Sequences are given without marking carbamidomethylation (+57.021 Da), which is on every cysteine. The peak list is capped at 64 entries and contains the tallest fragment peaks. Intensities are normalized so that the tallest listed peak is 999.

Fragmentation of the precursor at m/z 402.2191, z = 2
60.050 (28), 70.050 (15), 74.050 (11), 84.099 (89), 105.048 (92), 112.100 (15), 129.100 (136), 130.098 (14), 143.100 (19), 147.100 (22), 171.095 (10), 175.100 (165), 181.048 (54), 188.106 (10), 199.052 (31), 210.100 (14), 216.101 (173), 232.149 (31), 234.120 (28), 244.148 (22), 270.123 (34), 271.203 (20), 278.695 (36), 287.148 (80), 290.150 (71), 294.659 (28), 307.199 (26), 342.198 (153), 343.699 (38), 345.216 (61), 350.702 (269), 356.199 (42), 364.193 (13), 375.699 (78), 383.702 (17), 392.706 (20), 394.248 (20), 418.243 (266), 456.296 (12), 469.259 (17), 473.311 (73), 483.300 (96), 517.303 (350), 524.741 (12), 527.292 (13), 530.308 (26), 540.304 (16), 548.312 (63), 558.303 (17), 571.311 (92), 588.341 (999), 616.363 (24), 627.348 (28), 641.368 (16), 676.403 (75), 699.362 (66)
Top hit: SQAVKDR, favoured, 80%
Measured neutral mass: 802.424 Da
Fragment annotation:
mz,ion
290.150,y2
418.243,y3
517.303,y4
588.341,y5
216.101,b2
571.311,y5-NH3
188.106,a2

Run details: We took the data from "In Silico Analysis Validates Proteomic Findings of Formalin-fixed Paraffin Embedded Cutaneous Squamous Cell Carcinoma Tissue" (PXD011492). Source species: Homo sapiens. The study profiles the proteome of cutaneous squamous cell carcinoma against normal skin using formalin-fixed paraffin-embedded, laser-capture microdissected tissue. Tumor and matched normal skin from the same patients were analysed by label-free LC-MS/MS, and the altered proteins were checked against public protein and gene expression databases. Sample conditions: material: skin tissue, formalin-fixed paraffin-embedded, laser-capture microdissected; clinical group: cutaneous squamous cell carcinoma tumor. Proteins were cut into peptides with trypsin. MS/MS acquired on LTQ Orbitrap.